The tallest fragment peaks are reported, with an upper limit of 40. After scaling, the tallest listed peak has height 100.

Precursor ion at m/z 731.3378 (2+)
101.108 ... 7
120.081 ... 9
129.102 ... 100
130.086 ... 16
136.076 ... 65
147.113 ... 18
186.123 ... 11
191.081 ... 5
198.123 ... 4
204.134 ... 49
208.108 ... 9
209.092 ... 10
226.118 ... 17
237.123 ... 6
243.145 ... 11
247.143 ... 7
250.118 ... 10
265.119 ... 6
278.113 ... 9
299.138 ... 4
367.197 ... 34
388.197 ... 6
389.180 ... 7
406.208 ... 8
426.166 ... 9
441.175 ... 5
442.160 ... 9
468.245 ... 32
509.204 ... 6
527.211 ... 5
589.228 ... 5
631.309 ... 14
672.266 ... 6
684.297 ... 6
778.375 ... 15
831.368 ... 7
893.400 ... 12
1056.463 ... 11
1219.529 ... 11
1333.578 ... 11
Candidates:
1. KNYYDFYTYGK	99%
Modifications: none; Theoretical neutral mass: 1460.6612 Da; Precursor mass error: -0.1 ppm; Intensity explained: 91%; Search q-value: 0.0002; Precursor neutral mass: 1460.661 Da; Residues the ladder does not order: none
Assigned peaks: 101.108 is a1; 120.081 is imm F; 129.102 is y1-H2O; 130.086 is y1-NH3; 136.076 is imm Y; 147.113 is y1; 186.123 is y2-H2O; 204.134 is y2; 226.118 is b2-NH3; 237.123 is internal YT-CO; 243.145 is b2; 250.118 is internal NY-CO; 265.119 is internal YT; 278.113 is internal NY; 367.197 is y3; 388.197 is b3-H2O; 389.180 is b3-NH3; 406.208 is b3; 426.166 is internal YDF; 441.175 is internal NYY; 442.160 is internal YYD; 468.245 is y4; 527.211 is internal DFYT; 589.228 is internal YYDF; 631.309 is y5; 684.297 is b5; 778.375 is y6; 831.368 is b6; 893.400 is y7; 1056.463 is y8; 1219.529 is y9; 1333.578 is y10

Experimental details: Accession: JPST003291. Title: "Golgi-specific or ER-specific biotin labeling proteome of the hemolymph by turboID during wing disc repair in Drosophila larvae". The biological source of the sample is Drosophila melanogaster. Sample details: material: larval hemolymph; genotype: fat body Mgat2-V5-TurboID (Golgi-targeted); treatment: wing disc ablation. The proteins underwent trypsin digestion. The instrument was Q Exactive, and the fragmentation method was HCD.